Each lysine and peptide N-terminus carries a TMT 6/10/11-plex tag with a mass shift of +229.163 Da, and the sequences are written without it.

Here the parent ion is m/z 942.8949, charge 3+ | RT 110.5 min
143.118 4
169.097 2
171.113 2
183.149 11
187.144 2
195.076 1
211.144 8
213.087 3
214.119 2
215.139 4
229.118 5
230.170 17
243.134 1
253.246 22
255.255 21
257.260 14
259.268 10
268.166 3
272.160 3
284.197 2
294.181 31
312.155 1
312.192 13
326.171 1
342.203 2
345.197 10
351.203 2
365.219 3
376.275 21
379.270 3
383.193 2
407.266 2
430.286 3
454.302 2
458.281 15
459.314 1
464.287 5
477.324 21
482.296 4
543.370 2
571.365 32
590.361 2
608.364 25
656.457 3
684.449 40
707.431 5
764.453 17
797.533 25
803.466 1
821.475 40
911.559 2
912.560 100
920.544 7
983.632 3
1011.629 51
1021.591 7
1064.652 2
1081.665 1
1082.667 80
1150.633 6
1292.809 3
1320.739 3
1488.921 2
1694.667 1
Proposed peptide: DILLLDVAPLTLGIETVGGVMTK, 0.99
Modified residues: only the fixed ones
Calculated mass: 2825.6593 Da
Measured neutral mass: 2825.663 Da
Order not shown by the fragments: P9-L10, T11-L12, G13-I14
Marked peaks:
143.118 4 internal VA-CO
169.097 2 internal AP
171.113 2 internal VA
183.149 11 internal PL-CO
187.144 2 internal LT-CO
195.076 1 none
211.144 8 internal PL
213.087 3 none
214.119 2 internal VGG
215.139 4 internal LT
229.118 5 internal LD
230.170 17 whole tag
243.134 1 internal IE
253.246 22 none
255.255 21 none
257.260 14 none
259.268 10 none
268.166 3 internal VAP
272.160 3 internal TLG
284.197 2 internal LGI
294.181 31 internal PLT-H2O
312.155 1 none
312.192 13 internal PLT
326.171 1 none
342.203 2 internal LLD
345.197 10 b1
351.203 2 none
365.219 3 none
376.275 21 y1
379.270 3 none
383.193 2 internal DVAP
407.266 2 none
430.286 3 a2
454.302 2 none
458.281 15 b2
459.314 1 y2-H2O
464.287 5 none
477.324 21 y2
482.296 4 internal PLTLG
543.370 2 a3
571.365 32 b3
590.361 2 none
608.364 25 y3
656.457 3 a4
684.449 40 b4
707.431 5 y4
764.453 17 y5
797.533 25 b5
803.466 1 y6-H2O
821.475 40 y6
911.559 2 none
912.560 100 b6
920.544 7 y7
983.632 3 a7
1011.629 51 b7
1021.591 7 y8
1064.652 2 b8-H2O
1081.665 1 none
1082.667 80 b8
1150.633 6 y9
1292.809 3 b10
1320.739 3 y11
1488.921 2 b12-H2O
1694.667 1 none

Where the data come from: The sample analysed here came from Lathyrus oleraceus subsp. oleraceus. Sample conditions: material: seed protein isolate. The protein sample was treated with trypsin for digestion. The instrument used was Q Exactive.